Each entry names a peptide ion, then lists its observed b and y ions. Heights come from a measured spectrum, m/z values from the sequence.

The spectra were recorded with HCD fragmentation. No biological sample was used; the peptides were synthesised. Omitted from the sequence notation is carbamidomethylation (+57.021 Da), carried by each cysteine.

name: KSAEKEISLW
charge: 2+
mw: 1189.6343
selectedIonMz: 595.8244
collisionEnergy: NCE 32
mass: [205.097, 216.134, 318.181, 393.721, 416.214, 437.237, 493.779, 544.309, 673.352, 786.436, 873.468, 986.552, 1062.547]
abundance: [100, 9, 33, 6, 10, 9, 18, 12, 16, 25, 39, 57, 20]
ion: ["y1", "b2", "y2", "b7^2", "b4", "b8^2", "b9^2", "b5", "b6", "b7", "b8", "b9", "y9"]

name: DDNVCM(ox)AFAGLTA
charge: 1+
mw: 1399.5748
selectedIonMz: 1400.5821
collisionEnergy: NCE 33
mass: [191.103, 231.061, 345.104, 444.173, 579.314, 604.203, 751.239, 822.276, 969.344, 1040.381, 1097.403]
abundance: [6, 6, 61, 81, 13, 43, 46, 100, 42, 19, 15]
ion: ["y2", "b2", "b3", "b4", "y6", "b5", "b6", "b7", "b8", "b9", "b10"]

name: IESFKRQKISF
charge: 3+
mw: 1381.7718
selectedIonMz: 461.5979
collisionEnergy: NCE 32
mass: [166.086, 243.134, 253.118, 366.202, 453.780, 509.296, 527.314, 570.830, 635.351, 778.457, 906.552, 1017.584]
abundance: [29, 12, 27, 3, 5, 29, 7, 66, 100, 7, 9, 3]
ion: ["y1", "b2", "y2", "y3", "y7^2", "b8^2", "y8^2", "y9^2", "y10^2", "y6", "y7", "b8"]